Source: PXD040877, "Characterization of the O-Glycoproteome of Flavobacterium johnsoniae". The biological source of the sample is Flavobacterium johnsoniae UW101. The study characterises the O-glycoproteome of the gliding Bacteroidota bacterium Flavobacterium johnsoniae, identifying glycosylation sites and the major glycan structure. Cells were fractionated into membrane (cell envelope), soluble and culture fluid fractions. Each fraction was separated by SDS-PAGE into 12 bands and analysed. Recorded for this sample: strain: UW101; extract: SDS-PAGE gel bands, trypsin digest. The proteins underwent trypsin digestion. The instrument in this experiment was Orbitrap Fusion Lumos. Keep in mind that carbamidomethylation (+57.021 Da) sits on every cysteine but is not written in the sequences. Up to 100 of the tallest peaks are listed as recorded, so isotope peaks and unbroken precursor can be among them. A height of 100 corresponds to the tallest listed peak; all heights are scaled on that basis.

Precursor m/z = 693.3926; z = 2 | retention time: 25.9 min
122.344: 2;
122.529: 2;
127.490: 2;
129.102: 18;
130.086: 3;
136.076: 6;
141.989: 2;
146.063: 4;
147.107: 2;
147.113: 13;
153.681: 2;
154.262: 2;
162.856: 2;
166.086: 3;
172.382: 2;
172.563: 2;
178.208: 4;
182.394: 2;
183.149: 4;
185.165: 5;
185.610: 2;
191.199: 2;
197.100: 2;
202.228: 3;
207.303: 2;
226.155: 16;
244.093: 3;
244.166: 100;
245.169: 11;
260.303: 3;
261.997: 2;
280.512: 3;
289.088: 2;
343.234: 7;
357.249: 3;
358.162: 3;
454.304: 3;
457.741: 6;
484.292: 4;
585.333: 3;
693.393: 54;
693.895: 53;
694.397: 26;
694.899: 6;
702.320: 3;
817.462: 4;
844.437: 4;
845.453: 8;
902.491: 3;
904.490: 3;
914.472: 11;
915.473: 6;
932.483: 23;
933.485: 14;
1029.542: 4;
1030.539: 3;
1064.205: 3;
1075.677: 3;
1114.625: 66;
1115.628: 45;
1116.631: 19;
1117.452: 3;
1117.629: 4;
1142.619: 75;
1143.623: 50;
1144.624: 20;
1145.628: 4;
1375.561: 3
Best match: IVDRTPYSPLPK
Assignment confidence: confident, 99%
Alternative assignments: none close
Chemical formula: C64H104N16O18; Calculated monoisotopic mass: 1384.7715 Da; Precursor mass error: -0.6 ppm; Explained intensity: 89%; Cleavages seen: 7 of 11; Source protein: Uncharacterized protein (Fjoh_2059, A5FI83); Position in protein: 1113-1124; Species: Flavobacterium johnsoniae; Precursor neutral mass: 1384.771 Da; Order not shown by the fragments: I1-R4, P6-Y7
Labelled peaks: y2 (244.17), b10 (1142.62), a10 (1114.63), precursor 2+ (693.39), precursor 2+ isotope (693.90), b10 isotope (1143.62), a10 isotope (1115.63), precursor 2+ 2nd isotope (694.40), b8 (932.48), b10 2nd isotope (1144.62), a10 2nd isotope (1116.63), y1-H2O (129.10), y2-H2O (226.16), b8 isotope (933.49), y1 (147.11), b8-H2O (914.47), y2 isotope (245.17), b7 (845.45), b8-H2O isotope (915.47), imm. Y (136.08), precursor 2+ 3rd isotope (694.90), b8-H2O 2+ (457.74), a2 (185.17), b10 3rd isotope (1145.63), a7 (817.46), b9 (1029.54), b4 (484.29), a10 3rd isotope (1117.63), b5 (585.33), y3 (357.25), b9 isotope (1030.54), y4 (454.30), a8 (904.49), y8 (902.49), y1-NH3 (130.09)